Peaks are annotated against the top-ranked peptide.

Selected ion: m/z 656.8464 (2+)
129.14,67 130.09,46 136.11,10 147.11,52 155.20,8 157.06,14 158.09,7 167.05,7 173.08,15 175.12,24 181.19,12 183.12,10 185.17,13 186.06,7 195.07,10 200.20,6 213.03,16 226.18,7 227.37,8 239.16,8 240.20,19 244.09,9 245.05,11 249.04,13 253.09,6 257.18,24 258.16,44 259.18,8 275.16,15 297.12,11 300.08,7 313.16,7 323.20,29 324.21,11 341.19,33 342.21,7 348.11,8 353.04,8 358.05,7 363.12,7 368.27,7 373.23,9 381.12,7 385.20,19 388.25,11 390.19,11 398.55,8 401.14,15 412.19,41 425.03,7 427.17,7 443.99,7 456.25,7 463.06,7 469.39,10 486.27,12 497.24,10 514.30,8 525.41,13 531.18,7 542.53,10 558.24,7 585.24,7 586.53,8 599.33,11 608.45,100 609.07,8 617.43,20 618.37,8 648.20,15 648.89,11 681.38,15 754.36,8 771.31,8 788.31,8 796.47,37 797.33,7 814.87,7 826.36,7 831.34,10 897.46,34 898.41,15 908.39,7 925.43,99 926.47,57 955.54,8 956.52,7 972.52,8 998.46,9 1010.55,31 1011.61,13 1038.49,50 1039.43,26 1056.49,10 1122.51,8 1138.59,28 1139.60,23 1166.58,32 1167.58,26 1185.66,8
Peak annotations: 147.11 y1 | 275.16 y2 | 388.25 y3 | 788.31 y6 | 972.52 y8 | 213.03 b2 | 341.19 b3 | 412.19 b4 | 525.41 b5 | 681.38 b6 | 796.47 b7 | 925.43 b8 | 1038.49 b9 | 1166.58 b10 | 129.14 y1-H2O | 257.18 y2-H2O | 258.16 y2-NH3 | 771.31 y6-NH3 | 955.54 y8-NH3 | 195.07 b2-H2O | 323.20 b3-H2O | 908.39 b8-NH3 | 185.17 a2 | 313.16 a3 | 497.24 a5 | 1138.59 a10 | 797.33 b7 isotope | 926.47 b8 isotope | 1039.43 b9 isotope | 1167.58 b10 isotope
Shortlist:
1. [-17.0265]-QTQALRDELQK: near certain
Modifications: ammonia loss on the N-terminus; Calculated monoisotopic mass: 1311.6783 Da; Intensity explained: 48%; From protein: Microtubule-actin cross-linking factor 1, isoforms 1/2/3/4 (Macf1, Q9QXZ0); Species: Mus musculus; Stretches of unproven order: Q1-T2

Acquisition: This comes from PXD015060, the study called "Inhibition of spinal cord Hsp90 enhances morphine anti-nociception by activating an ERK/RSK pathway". Derived from Mus musculus. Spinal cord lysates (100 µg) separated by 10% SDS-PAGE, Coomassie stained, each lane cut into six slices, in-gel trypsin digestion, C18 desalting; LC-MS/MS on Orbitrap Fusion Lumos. Sample details: material: spinal cord lysate; extract: SDS-PAGE gel slice, in-gel trypsin digest. Data acquired on Orbitrap Fusion Lumos. Fragment masses are of low resolution, good to about 0.5 m/z.